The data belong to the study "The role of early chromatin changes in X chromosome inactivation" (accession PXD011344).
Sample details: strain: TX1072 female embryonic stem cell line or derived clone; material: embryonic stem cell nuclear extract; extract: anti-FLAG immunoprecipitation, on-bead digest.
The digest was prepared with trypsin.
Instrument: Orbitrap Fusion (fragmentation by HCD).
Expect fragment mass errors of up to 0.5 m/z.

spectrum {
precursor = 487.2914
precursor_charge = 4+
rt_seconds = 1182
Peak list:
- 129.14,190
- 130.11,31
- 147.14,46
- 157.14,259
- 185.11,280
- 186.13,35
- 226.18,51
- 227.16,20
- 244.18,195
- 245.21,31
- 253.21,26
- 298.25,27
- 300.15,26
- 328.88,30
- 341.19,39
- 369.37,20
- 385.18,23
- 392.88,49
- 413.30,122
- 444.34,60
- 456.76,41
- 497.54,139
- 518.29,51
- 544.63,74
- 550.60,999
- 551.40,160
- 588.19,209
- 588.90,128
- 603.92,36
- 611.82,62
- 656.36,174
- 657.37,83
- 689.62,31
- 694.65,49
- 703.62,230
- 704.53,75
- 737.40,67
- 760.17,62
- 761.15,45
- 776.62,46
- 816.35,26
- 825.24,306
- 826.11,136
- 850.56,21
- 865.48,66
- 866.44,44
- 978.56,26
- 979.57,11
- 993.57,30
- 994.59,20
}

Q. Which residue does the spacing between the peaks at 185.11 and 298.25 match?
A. The gap equals 113.14 and corresponds to leucine or isoleucine (L/I), which has a residue mass of 113.08.

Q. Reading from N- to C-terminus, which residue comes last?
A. K = lysine.

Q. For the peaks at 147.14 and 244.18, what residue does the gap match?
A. Gap 97.04: proline (P), residue mass 97.05.

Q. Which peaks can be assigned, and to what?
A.
  147.14 y1 +K
  244.18 y2 +P
  656.36 y6
  328.88 y6++
  392.88 y7++ +K
  456.76 y8++ +K
  776.62 y14++
  825.24 y15++ +P
  550.60 y15+++
  588.19 y16+++ +L
  185.11 b2 +LA
  298.25 b3 +L
  694.65 b13++
  129.14 y1-H2O
  226.18 y2-H2O
  157.14 a2
  657.37 y6 M+1

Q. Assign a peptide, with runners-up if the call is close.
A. LALPSRPGLEKKPDSLPK
P(correct): 99%

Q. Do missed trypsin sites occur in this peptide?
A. 1, after K11.

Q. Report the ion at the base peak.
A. That peak, m/z 550.60, is y15+++: the last 15 residues (PSRPGLEKKPDSLPK), charge 3+.

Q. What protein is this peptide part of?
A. Uncharacterized protein C19orf47 homolog (2310022A10Rik, G5E8E3), residues 323 to 340.